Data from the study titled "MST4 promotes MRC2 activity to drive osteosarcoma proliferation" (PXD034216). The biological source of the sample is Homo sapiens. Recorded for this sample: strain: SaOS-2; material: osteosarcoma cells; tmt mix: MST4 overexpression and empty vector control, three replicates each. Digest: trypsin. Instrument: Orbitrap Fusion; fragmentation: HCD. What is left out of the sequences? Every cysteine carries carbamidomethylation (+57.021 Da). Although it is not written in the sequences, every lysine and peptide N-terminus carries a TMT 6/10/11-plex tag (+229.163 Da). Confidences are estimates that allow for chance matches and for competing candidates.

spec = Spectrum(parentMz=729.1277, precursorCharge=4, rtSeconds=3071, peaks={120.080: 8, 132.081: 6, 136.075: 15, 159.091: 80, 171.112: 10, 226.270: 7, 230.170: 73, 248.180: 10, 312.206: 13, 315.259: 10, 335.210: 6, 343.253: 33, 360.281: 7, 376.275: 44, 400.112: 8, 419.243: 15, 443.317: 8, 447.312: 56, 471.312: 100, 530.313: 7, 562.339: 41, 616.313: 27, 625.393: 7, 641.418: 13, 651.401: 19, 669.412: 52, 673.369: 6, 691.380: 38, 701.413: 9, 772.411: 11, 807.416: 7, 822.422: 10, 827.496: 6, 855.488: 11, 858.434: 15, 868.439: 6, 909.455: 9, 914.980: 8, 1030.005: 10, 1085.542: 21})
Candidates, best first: {"LQPTWN[Deamidated]DLGDKYNSMEDAK": "probable"}
Modifications: deamidation on N6
Elemental formula: C120[13C]12H204N27[15N]3O41S
Calculated mass: 2912.4835 Da
Error: -0.6 ppm
Matched intensity: 84%
Protein match: Thioredoxin domain-containing protein 5 (TXNDC5, Q8NBS9)
Position in protein: 95-113
Order taken from the database: P3-T4, N6-D7, G9-D10, K11-N13
Interpreted peaks: immonium Y 136.075, immonium W 159.091, internal-LG 171.112, tag ion 230.170, a1 315.259, b1 343.253, y1 376.275, a2 443.317, y2 447.312, b2 471.312, internal-GDK 530.313, y3 562.339, a4 641.418, b4-H2O 651.401, b4 669.412, y4-H2O 673.369, y4 691.380, y9++ 772.411, y5 822.422, a5 827.496, b5 855.488, y11++ 858.434, y6 909.455, y12++ 914.980, y14++ 1030.005, b7 1085.542